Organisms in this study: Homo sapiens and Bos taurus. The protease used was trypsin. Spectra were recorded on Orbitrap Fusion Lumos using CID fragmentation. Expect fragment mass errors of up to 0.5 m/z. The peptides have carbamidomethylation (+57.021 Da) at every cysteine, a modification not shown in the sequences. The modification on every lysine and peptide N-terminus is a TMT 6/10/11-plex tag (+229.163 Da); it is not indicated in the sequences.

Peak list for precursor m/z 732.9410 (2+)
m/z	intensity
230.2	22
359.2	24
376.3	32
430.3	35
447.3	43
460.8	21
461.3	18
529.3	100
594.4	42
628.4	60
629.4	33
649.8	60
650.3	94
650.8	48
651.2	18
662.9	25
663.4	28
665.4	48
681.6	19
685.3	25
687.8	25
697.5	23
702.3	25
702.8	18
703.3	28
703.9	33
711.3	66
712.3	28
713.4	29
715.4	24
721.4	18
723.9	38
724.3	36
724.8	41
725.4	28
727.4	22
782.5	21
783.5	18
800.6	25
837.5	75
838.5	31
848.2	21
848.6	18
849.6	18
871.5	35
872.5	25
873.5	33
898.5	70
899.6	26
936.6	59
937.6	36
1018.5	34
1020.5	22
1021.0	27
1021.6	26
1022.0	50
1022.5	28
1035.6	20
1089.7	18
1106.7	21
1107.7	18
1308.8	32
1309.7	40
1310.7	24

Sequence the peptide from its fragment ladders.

The precursor m/z of 732.9410 at charge 2+ translates to a neutral mass of 1463.867 Da.

y series from the C-terminal end, starting value H2O + H+ (19.018):
y1 376.3: +357.3 = K(+229.16)
y2 447.3: +71.0 = A
y3 594.4: +147.1 = F
y4 665.4: +71.0 = A
y6 837.5: +172.1 = a gap (could be A + T, or D + G, in either order)
y7 936.6: +99.1 = V
y8 1035.6: +99.0 = V
y9 1106.7: +71.1 = A
Last y ion to whole peptide (MH+): 358.2 = E with the terminal +229.16

Starting from a proton (1.007), the b series reads from the N-terminus:
b1 359.2: +358.2 = E with the terminal +229.16
b2 430.3: +71.1 = A
b3 529.3: +99.0 = V
b4 628.4: +99.1 = V
b6 800.6: +172.2 = a gap (could be A + T, or D + G, in either order)
b7 871.5: +70.9 = A
b8 1018.5: +147.0 = F
Remaining mass between the last b ion and MH+ - H2O: 428.4 = a gap (could be A + K(+229.16), in either order)

Result: EAVV<gap 172.2>AFAK, incomplete where a mass is shown.

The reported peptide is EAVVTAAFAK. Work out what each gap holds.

- TA: calculated 172.085, observed 172.2
Peptide mass: 1463.875 Da (calculated).

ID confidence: secure
Annotated peaks:
ion	m/z
b1	359.2
y1	376.3
b2	430.3
y2	447.3
b3	529.3
y3	594.4
b4	628.4
y4	665.4
prec-H2O++	723.9
b6-H2O	782.5
b6	800.6
y6	837.5
y6 isotope	838.5
b7	871.5
y7	936.6
y7 isotope	937.6
b8	1018.5
y8	1035.6
b9 or y9-NH3	1089.7
y9	1106.7
y9 isotope	1107.7